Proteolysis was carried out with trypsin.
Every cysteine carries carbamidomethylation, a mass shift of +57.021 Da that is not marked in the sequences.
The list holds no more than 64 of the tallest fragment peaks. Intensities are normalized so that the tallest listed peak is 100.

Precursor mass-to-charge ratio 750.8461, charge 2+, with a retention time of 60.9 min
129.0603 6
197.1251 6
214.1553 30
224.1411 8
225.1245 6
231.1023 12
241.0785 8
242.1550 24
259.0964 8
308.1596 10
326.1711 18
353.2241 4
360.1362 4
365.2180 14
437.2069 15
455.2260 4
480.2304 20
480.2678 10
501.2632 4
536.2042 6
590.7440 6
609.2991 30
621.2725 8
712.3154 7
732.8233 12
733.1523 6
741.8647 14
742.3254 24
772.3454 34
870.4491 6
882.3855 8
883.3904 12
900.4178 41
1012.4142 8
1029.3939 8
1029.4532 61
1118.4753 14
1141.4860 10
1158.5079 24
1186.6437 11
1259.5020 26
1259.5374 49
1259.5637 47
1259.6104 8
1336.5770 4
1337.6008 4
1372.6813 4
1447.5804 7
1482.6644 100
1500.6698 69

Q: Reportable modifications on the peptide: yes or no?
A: Modifications to report: none.

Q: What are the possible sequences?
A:
#1 QLTEEQYEDFAK (high)

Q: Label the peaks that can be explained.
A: 214.1553 -> a2 | 224.1411 -> b2-H2O | 225.1245 -> b2-NH3 | 326.1711 -> b3-NH3 | 365.2180 -> y3 | 609.2991 -> y5 | 621.2725 -> y10-H2O²⁺ | 712.3154 -> b6-NH3 | 742.3254 -> precursor-NH3²⁺ | 772.3454 -> y6 | 882.3855 -> y7-H2O | 883.3904 -> y7-NH3 | 900.4178 -> y7 | 1012.4142 -> y8-NH3 | 1029.4532 -> y8 | 1118.4753 -> b9-H2O | 1141.4860 -> y9-NH3 | 1158.5079 -> y9 | 1259.5374 -> y10 | 1336.5770 -> b11-H2O

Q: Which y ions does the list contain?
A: y3, y5, y6, y7, y8, y9 and y10.

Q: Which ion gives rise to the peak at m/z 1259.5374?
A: m/z: 1259.5374 | Ion: y10 | Description: the last 10 residues (TEEQYEDFAK), charge 1+